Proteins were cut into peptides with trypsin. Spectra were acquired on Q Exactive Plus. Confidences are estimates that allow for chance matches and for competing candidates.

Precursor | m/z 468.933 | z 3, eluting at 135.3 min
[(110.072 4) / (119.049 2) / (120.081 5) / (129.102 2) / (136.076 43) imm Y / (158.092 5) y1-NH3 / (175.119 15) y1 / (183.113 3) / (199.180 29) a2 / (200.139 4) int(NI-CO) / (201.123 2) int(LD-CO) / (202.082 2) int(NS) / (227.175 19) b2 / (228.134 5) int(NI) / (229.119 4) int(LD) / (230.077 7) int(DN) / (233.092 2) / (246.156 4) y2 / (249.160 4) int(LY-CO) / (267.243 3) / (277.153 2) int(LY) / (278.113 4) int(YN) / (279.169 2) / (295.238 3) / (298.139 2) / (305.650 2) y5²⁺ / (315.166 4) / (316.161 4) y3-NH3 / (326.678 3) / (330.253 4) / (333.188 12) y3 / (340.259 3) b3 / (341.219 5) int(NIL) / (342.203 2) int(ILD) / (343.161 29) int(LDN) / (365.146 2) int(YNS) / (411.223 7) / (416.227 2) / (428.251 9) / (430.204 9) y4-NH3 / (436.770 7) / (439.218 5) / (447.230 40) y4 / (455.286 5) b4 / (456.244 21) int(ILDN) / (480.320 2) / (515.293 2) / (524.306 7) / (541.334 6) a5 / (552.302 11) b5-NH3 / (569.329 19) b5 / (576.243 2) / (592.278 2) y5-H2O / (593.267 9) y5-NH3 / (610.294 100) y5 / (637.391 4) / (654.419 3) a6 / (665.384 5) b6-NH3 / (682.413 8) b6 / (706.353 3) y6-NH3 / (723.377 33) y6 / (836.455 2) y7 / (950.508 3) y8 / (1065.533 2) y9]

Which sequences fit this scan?
LILDNILYNSAR
Match confidence: confident

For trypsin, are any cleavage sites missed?
There are none.

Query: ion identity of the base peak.
The ion at m/z 610.294 is y5, corresponding to the last 5 residues (YNSAR), charge 1+.

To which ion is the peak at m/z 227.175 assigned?
mz=227.175; ion=b2; description=the first 2 residues (LI), charge 1+